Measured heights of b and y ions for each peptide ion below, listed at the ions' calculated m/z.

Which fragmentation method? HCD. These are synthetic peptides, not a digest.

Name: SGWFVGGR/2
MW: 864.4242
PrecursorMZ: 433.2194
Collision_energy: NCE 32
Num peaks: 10
145.061 6 b2+
175.119 17 y1+
232.140 3 y2+
289.162 34 y3+
331.140 22 b3+
388.230 55 y4+
478.208 2 b4+
535.299 100 y5+
721.378 10 y6+
778.399 3 y7+

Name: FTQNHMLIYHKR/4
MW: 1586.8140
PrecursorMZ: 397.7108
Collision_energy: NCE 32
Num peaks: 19
175.119 42 y1+
220.640 25 y3++
249.123 4 b2+
302.172 24 y4++
303.214 38 y2+
358.714 8 y5++
366.539 6 y8+++
380.166 2 b6++
404.554 5 y9+++
415.256 8 y6++
440.273 68 y3+
480.776 11 y7++
480.922 9 y11+++
549.305 18 y8++
603.336 100 y4+
606.327 16 y9++
716.420 39 y5+
829.504 32 y6+
960.545 25 y7+

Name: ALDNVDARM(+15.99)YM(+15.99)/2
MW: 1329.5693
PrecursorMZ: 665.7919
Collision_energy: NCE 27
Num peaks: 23
166.053 23 y1+
185.128 21 b2+
300.155 15 b3+
329.117 6 y2+
414.198 14 b4+
459.196 2 y7++
476.152 3 y3+
501.737 2 b9++
513.267 16 b5+
516.218 3 y8++
573.731 5 y9++
583.269 2 b10++
628.294 2 b6+
630.273 4 y10++
632.253 15 y4+
703.290 28 y5+
818.317 100 y6+
855.432 4 b8+
917.386 20 y7+
1002.467 5 b9+
1031.428 17 y8+
1146.455 32 y9+
1165.531 8 b10+

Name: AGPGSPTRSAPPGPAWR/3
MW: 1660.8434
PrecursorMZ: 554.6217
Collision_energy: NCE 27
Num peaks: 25
129.066 4 b2+
175.119 4 y1+
226.119 2 b3+
265.148 1 y4++
283.140 4 b4+
342.185 7 y6++
362.690 1 b8++
370.172 7 b5+
390.711 89 y7++
406.206 2 b9++
426.230 5 y8++
441.725 12 b10++
490.251 10 b11++
529.288 7 y4+
586.310 9 y5+
598.320 1 y11++
646.847 100 y12++
683.362 45 y6+
690.363 32 y13++
718.873 83 y14++
767.400 22 y15++
780.415 30 y7+
795.910 5 y16++
811.406 6 b9+
882.443 32 b10+

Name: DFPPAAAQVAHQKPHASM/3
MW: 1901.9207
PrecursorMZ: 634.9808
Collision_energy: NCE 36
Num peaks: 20
150.058 26 y1+
237.090 12 y2+
263.103 26 b2+
308.127 3 y3+
360.155 3 b3+
445.186 8 y4+
468.229 11 y8++
503.748 4 y9++
542.239 38 y5+
617.311 8 y11++
652.830 11 y12++
670.334 16 y6+
688.349 25 y13++
723.867 32 y14++
772.394 100 y15++
798.378 12 b8+
820.920 49 y16++
935.452 15 y8+
1006.489 14 y9+
1105.542 7 b11+

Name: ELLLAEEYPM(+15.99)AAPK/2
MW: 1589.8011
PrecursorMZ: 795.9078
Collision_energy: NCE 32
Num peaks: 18
147.113 11 y1+
243.134 100 b2+
244.166 28 y2+
315.203 11 y3+
356.218 51 b3+
386.240 6 y4+
469.302 6 b4+
533.275 3 y5+
540.339 2 b5+
630.328 46 y6+
669.382 2 b6+
793.391 19 y7+
922.434 14 y8+
961.488 2 b8+
1051.476 23 y9+
1122.514 42 y10+
1235.598 13 y11+
1348.682 2 y12+

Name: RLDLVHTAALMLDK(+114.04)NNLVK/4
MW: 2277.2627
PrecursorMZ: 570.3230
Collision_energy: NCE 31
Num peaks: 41
147.113 32 y1+
246.181 16 y2+
359.265 5 y3+
367.719 12 b6++
385.219 6 b3+
415.248 10 y6++
418.243 13 b7++
453.761 19 b8++
472.762 10 y7++
473.308 5 y4+
489.280 99 b9++
498.303 7 b4+
529.304 8 y8++
545.822 100 b10++
561.307 6 y14+++
564.647 4 b14+++
587.351 24 y5+
594.824 2 y9++
597.372 23 b5+
602.661 2 b15+++
611.342 35 b11++
640.676 4 b16+++
651.366 2 y10++
667.884 8 b12++
678.370 6 b17+++
686.884 1 y11++
711.393 6 b18+++
722.403 10 y12++
725.398 19 b13++
734.431 9 b6+
772.927 1 y13++
829.489 9 y6+
841.456 3 y14++
846.467 2 b14++
903.488 2 b15++
944.516 23 y7+
960.510 2 b16++
977.553 3 b9+
1057.600 8 y8+
1090.637 2 b10+
1188.641 1 y9+

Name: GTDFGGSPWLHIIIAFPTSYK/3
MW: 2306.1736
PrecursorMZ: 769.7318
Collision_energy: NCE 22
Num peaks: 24
159.076 6 b2+
274.103 14 b3+
421.172 9 b4+
463.753 1 y8++
478.193 9 b5+
535.215 1 b6+
595.309 8 y5+
622.247 6 b7+
634.807 5 b12++
645.366 2 y11++
691.349 8 b13++
742.377 11 y6+
747.891 6 b14++
783.409 6 b15++
813.414 14 y7+
843.474 39 y14++
856.943 2 b16++
886.990 10 y15++
915.501 30 y16++
926.498 15 y8+
944.012 100 y17++
1017.546 36 y18++
1039.582 6 y9+
1075.059 22 y19++

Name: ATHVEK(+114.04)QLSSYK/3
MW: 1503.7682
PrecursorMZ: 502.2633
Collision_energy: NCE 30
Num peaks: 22
147.113 22 y1+
173.092 8 b2+
299.166 2 y5++
310.151 21 b3+
310.176 12 y2+
363.195 2 y6++
390.704 11 b6++
397.208 23 y3+
409.219 22 b4+
454.733 9 b7++
484.240 100 y4+
511.275 7 b8++
538.262 27 b5+
597.324 81 y5+
598.320 26 y9++
666.849 25 y10++
717.373 4 y11++
725.383 26 y6+
780.400 6 b6+
908.458 5 b7+
967.521 2 y7+
1096.563 2 y8+

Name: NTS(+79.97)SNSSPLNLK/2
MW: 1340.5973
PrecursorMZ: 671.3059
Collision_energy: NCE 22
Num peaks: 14
147.113 39 y1+
216.098 56 b2+
260.197 22 y2+
374.240 25 y3+
383.096 21 b3+
584.171 12 b5+
584.377 100 y5+
614.284 42 y11++
758.235 14 b7+
758.441 38 y7+
872.484 28 y8+
959.516 42 y9+
1126.514 61 y10+
1195.499 21 b11+

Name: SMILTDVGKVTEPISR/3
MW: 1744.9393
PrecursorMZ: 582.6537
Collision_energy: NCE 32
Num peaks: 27
175.119 7 y1+
219.080 88 b2+
236.648 6 y4++
262.151 5 y2+
332.164 33 b3+
375.235 2 y3+
445.248 3 b4+
465.274 7 y8++
472.288 51 y4+
493.785 18 y9++
543.319 29 y10++
600.833 25 y11++
601.330 25 y5+
651.357 83 y12++
702.378 53 y6+
707.899 100 y13++
760.391 1 b7+
764.441 76 y14++
801.446 45 y7+
829.961 2 y15++
929.541 9 y8+
945.507 2 b9+
986.563 36 y9+
1044.576 1 b10+
1085.631 5 y10+
1200.658 4 y11+
1301.706 5 y12+

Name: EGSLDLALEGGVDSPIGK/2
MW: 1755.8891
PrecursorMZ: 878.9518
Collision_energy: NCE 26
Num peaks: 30
147.113 3 y1+
187.071 1 b2+
204.134 23 y2+
274.103 14 b3+
317.218 3 y3+
387.187 5 b4+
414.271 37 y4+
501.303 28 y5+
502.214 22 b5+
615.298 16 b6+
616.330 19 y6+
628.348 1 y13++
686.336 28 b7+
715.398 8 y7+
742.404 2 y15++
772.420 24 y8+
799.420 15 b8+
829.441 100 y9+
928.462 13 b9+
958.484 85 y10+
985.484 4 b10+
1042.505 2 b11+
1071.568 91 y11+
1141.573 3 b12+
1142.605 84 y12+
1255.689 26 y13+
1343.633 3 b14+
1370.716 27 y14+
1483.800 2 y15+
1553.769 3 b16+

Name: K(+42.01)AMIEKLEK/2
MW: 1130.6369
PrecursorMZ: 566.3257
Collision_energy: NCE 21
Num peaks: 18
147.113 28 y1+
242.150 61 b2+
276.155 5 y2+
373.190 32 b3+
389.239 6 y3+
428.752 3 b7++
445.754 4 y7++
481.273 4 y8++
486.274 10 b4+
493.273 4 b8++
517.334 18 y4+
615.317 13 b5+
646.377 32 y5+
759.461 40 y6+
856.496 15 b7+
890.502 100 y7+
961.539 19 y8+
985.539 39 b8+

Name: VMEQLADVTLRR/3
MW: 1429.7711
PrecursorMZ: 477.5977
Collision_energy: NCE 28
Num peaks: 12
175.119 3 y1+
231.116 8 b2+
322.714 7 y5++
360.159 1 b3+
380.227 2 y6++
415.746 8 y7++
472.288 10 y8++
536.317 19 y9++
545.352 1 y4+
600.838 100 y10++
644.420 3 y5+
666.359 52 y11++